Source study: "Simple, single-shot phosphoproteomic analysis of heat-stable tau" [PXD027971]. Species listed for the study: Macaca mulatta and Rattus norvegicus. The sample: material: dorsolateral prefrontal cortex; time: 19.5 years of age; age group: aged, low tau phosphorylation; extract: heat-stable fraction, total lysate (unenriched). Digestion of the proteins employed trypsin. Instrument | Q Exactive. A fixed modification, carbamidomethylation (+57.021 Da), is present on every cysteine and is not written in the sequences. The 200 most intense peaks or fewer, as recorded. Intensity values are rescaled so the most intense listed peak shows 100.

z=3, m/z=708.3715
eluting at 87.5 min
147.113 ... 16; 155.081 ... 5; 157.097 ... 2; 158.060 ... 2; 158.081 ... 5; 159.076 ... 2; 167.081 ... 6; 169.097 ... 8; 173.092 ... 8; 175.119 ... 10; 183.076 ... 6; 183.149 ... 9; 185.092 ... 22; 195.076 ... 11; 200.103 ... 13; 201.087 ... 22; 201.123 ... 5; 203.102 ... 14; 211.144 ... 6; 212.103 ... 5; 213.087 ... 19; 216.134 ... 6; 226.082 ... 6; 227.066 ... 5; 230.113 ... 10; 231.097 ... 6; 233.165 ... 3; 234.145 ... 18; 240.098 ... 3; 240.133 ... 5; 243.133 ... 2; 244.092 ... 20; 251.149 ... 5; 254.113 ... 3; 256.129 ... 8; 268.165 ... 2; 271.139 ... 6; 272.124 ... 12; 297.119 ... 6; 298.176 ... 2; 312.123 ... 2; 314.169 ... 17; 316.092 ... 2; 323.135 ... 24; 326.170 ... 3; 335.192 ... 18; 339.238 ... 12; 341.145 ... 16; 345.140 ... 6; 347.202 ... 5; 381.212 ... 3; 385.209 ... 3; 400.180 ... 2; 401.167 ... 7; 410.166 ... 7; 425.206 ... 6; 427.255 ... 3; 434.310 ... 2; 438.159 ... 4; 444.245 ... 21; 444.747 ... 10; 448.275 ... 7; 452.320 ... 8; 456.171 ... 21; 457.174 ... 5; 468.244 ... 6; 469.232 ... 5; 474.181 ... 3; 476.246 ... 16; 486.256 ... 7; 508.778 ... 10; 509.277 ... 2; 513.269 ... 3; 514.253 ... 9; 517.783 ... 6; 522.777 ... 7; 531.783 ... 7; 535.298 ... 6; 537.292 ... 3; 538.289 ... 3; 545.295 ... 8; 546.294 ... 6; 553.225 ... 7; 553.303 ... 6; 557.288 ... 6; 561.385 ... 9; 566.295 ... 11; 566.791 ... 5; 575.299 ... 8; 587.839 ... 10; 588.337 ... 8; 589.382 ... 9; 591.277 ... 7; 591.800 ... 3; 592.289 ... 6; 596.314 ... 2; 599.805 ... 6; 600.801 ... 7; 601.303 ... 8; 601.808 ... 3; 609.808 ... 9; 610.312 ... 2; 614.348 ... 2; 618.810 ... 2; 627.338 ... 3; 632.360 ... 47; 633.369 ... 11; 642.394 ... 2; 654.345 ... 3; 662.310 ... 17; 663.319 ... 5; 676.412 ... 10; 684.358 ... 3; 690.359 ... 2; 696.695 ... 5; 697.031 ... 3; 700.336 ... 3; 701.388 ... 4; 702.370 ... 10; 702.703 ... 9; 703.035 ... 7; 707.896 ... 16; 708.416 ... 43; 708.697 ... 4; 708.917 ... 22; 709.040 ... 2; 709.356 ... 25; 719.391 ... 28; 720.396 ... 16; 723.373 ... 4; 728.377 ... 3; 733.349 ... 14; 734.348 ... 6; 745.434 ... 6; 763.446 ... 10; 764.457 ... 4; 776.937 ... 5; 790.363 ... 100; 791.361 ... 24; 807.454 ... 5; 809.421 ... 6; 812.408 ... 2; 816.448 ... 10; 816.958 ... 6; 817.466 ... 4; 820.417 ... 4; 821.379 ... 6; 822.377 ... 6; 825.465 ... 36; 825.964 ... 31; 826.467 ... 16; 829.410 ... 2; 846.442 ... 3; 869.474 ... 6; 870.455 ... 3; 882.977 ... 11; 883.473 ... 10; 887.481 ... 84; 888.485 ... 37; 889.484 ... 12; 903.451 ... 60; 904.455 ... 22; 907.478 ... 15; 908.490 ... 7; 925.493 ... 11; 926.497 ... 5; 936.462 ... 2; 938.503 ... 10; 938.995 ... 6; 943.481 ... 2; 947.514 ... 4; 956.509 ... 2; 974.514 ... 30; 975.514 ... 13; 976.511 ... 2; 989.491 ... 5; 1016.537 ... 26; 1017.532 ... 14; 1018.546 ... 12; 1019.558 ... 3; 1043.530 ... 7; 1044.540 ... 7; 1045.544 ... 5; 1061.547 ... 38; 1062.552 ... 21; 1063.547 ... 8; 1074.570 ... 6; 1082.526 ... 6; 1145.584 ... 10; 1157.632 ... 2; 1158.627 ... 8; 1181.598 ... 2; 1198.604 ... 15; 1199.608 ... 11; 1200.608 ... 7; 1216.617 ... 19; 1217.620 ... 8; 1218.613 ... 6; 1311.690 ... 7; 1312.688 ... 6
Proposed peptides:
1. ETQDPLKLHSSPASPSLTSK (firm)
PTMs: none
Mass error: +1.0 ppm
Matched intensity: 52%
Cleavages seen: 15 of 19
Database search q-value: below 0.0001
Precursor neutral mass: 2122.093 Da
Peak identities:
m/z 147.113: y1
m/z 234.145: y2
m/z 335.192: y3
m/z 448.275: y4
m/z 632.360: y6
m/z 719.391: y7
m/z 887.481: y9
m/z 444.245: y9^2
m/z 974.514: y10
m/z 1061.547: y11
m/z 1198.604: y12
m/z 599.805: y12^2
m/z 1311.690: y13
m/z 776.937: y15^2
m/z 825.465: y16^2
m/z 882.977: y17^2
m/z 231.097: b2
m/z 474.181: b4
m/z 812.408: b7
m/z 925.493: b8
m/z 531.783: b9^2
m/z 575.299: b10^2
m/z 618.810: b11^2
m/z 216.134: y2-H2O
m/z 614.348: y6-H2O
m/z 701.388: y7-H2O
m/z 869.474: y9-H2O
m/z 870.455: y9-NH3
m/z 956.509: y10-H2O
m/z 1043.530: y11-H2O
m/z 213.087: b2-H2O
m/z 341.145: b3-H2O
m/z 456.171: b4-H2O
m/z 553.225: b5-H2O
m/z 907.478: b8-H2O
m/z 522.777: b9-H2O^2
m/z 566.295: b10-H2O^2
m/z 609.808: b11-H2O^2
m/z 829.410: b16-H2O^2
m/z 203.102: a2
m/z 702.370: prec-H2O^3
m/z 157.097: internal-SP-CO
m/z 159.076: internal-AS
m/z 167.081: internal-SP-H2O
m/z 169.097: internal-PA
m/z 183.149: internal-PL-CO
m/z 185.092: internal-SP
m/z 201.123: internal-SL
m/z 211.144: internal-PL
m/z 212.103: internal-TQ-H2O
m/z 230.113: internal-TQ
m/z 244.092: internal-QD
m/z 251.149: internal-LH
m/z 254.113: internal-SSP-H2O
m/z 256.129: internal-SPA
m/z 272.124: internal-SSP
m/z 298.176: internal-PSL
m/z 326.170: internal-DPL
m/z 339.238: internal-PLK
m/z 345.140: internal-TQD
m/z 385.209: internal-SPSL
m/z 452.320: internal-PLKL
m/z 486.256: internal-PSLTS
m/z 589.382: internal-PLKLH
m/z 676.412: internal-PLKLHS
m/z 444.747: y9^2+i
m/z 457.174: b4-H2O+i
m/z 566.791: b10-H2O^2+i
m/z 610.312: b11-H2O^2+i
m/z 633.369: y6+i
m/z 702.703: prec-H2O^3+i
m/z 703.035: prec-H2O^3+2i
m/z 720.396: y7+i
m/z 825.964: y16^2+i
m/z 826.467: y16^2+2i
m/z 883.473: y17^2+i
m/z 888.485: y9+i
m/z 889.484: y9+2i
m/z 908.490: b8-H2O+i
m/z 926.497: b8+i
m/z 975.514: y10+i
m/z 976.511: y10+2i
m/z 1044.540: y11-H2O+i
m/z 1045.544: y11-H2O+2i
m/z 1062.552: y11+i
m/z 1063.547: y11+2i
m/z 1199.608: y12+i
m/z 1200.608: y12+2i
m/z 1312.688: y13+i